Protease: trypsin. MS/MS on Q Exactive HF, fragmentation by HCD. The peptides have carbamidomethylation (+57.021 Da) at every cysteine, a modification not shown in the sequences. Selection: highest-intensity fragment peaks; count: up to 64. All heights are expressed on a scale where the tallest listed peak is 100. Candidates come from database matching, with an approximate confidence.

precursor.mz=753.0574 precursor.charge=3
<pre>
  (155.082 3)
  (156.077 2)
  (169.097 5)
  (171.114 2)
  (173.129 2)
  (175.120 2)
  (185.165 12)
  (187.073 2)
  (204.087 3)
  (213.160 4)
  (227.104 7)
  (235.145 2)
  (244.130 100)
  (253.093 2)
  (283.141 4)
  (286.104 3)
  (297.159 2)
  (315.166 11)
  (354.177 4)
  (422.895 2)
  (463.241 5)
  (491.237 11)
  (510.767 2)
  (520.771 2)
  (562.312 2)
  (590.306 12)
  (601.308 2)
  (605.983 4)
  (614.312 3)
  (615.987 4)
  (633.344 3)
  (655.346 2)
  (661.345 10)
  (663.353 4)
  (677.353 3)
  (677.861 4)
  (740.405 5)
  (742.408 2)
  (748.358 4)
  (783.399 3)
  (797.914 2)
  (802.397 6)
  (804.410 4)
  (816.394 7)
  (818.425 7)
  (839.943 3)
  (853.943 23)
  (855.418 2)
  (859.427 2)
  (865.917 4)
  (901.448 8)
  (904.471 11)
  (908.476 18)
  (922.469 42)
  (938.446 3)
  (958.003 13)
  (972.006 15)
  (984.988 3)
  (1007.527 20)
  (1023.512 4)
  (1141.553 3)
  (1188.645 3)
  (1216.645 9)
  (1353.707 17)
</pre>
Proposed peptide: VLGGQERPGPGPAHPGGAAHVAPQ (0.90)
Modifications: none | Formula: C98H153N33O29 | Monoisotopic mass: 2256.1512 Da | Precursor error: -0.4 ppm | Explained intensity: 66% | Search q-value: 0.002 | Source protein: AT-rich interactive domain-containing protein 3A (ARID3A, Q99856) | Protein positions: 191-214 | Protein's organism: Homo sapiens
Explained peaks:
<pre>
  (155.082 3) <internal PG>
  (156.077 2) <?>
  (169.097 5) <internal PA>
  (171.114 2) <internal LG>
  (173.129 2) <?>
  (175.120 2) <?>
  (185.165 12) <a2>
  (187.073 2) <?>
  (204.087 3) <?>
  (213.160 4) <b2>
  (227.104 7) <y2-NH3>
  (235.145 2) <?>
  (244.130 100) <y2>
  (253.093 2) <?>
  (283.141 4) <internal PGGA>
  (286.104 3) <?>
  (297.159 2) <y3-H2O>
  (315.166 11) <y3>
  (354.177 4) <internal PGGAA>
  (422.895 2) <?>
  (463.241 5) <?>
  (491.237 11) <internal PGGAAH>
  (510.767 2) <?>
  (520.771 2) <?>
  (562.312 2) <?>
  (590.306 12) <?>
  (601.308 2) <?>
  (605.983 4) <?>
  (614.312 3) <?>
  (615.987 4) <?>
  (633.344 3) <?>
  (655.346 2) <?>
  (661.345 10) <?>
  (663.353 4) <?>
  (677.353 3) <b14++>
  (677.861 4) <b14++ M+1>
  (740.405 5) <b7>
  (742.408 2) <?>
  (748.358 4) <?>
  (783.399 3) <?>
  (797.914 2) <?>
  (802.397 6) <?>
  (804.410 4) <?>
  (816.394 7) <?>
  (818.425 7) <b18++>
  (839.943 3) <?>
  (853.943 23) <b19++>
  (855.418 2) <?>
  (859.427 2) <?>
  (865.917 4) <?>
  (901.448 8) <?>
  (904.471 11) <y10>
  (908.476 18) <?>
  (922.469 42) <b20++>
  (938.446 3) <?>
  (958.003 13) <?>
  (972.006 15) <b21++>
  (984.988 3) <?>
  (1007.527 20) <b22++>
  (1023.512 4) <?>
  (1141.553 3) <?>
  (1188.645 3) <a13>
  (1216.645 9) <b13>
  (1353.707 17) <b14>
</pre>